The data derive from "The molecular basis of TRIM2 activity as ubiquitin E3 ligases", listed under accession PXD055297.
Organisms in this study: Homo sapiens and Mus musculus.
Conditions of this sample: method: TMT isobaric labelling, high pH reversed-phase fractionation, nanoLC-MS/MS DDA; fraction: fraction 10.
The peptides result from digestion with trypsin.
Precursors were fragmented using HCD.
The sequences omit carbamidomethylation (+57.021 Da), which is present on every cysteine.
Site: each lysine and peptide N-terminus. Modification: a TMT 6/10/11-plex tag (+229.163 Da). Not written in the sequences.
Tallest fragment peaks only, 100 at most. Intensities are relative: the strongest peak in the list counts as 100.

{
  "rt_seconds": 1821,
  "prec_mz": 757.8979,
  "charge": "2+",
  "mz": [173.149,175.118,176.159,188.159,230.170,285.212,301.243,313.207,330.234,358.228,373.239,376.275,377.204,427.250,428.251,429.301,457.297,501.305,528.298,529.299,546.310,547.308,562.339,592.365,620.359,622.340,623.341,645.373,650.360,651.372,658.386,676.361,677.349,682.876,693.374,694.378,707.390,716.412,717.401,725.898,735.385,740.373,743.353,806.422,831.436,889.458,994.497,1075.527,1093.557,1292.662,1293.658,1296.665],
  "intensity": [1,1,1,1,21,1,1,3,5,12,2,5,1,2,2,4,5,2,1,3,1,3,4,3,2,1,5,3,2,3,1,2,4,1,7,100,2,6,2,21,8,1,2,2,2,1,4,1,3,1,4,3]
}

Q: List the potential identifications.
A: QVYDAM(ox)GEK (prob. 99%)

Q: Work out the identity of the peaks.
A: 230.170 tag ion | 725.898 p-CH4SO++ | 358.228 b1+ | 735.385 b4+ | 716.412 y5-CH4SO+ | 457.297 b2+ | 330.234 a1+ | 376.275 y1+ | 562.339 y3+ | 429.301 a2+ | 994.497 y7-CH4SO+ | 645.373 y4-CH4SO+ | 592.365 a3+ | 806.422 b5+ | 620.359 b3+ | 707.390 a4+ | 831.436 y6-CH4SO+ | 1075.527 b8-CH4SO+ | 889.458 b6-CH4SO+

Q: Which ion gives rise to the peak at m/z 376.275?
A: The m/z 376.275 peak is y1+, meaning the last residue (K), charge 1+.

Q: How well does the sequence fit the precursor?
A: Taking 757.8999 as the calculated m/z, the error equals -2.6 ppm.

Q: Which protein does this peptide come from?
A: Nuclear autoantigenic sperm protein (NASP, P49321, Homo sapiens), residues 146 to 154; number of other genes with the same peptide: 1.

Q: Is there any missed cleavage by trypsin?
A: Count: 0.